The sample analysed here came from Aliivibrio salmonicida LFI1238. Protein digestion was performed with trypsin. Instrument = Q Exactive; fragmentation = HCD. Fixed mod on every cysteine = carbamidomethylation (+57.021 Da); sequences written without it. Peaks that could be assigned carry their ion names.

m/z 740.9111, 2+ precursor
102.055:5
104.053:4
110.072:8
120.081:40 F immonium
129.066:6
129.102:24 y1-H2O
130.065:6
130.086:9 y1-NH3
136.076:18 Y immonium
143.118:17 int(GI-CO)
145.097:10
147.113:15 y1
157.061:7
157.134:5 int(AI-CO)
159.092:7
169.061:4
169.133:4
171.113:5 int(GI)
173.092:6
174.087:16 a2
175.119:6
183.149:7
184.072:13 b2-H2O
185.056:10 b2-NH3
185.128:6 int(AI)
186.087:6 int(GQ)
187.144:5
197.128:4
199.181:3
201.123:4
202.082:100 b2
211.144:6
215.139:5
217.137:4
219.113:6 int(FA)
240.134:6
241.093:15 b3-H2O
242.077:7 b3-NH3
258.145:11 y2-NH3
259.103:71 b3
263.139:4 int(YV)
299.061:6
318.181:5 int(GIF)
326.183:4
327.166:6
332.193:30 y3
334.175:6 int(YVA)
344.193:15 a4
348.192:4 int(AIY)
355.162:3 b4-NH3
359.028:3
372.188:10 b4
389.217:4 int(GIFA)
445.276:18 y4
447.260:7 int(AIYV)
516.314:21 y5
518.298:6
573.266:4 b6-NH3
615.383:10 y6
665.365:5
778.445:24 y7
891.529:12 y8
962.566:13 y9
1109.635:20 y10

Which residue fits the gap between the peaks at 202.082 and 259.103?
Observed difference: 57.021. Matching residue: glycine (G). Residue mass: 57.021.

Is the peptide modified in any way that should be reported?
Modifications to report: none.

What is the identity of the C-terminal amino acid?
K = lysine.

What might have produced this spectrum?
NSGIFAIYVAIGQK (99%)

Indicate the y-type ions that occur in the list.
y1, y3, y4, y5, y6, y7, y8, y9 and y10.

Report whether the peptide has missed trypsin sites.
No missed sites.

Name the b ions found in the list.
b2, b3 and b4.

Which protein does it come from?
ATP synthase subunit alpha (atpA, B6EHT9), residues 188 to 201.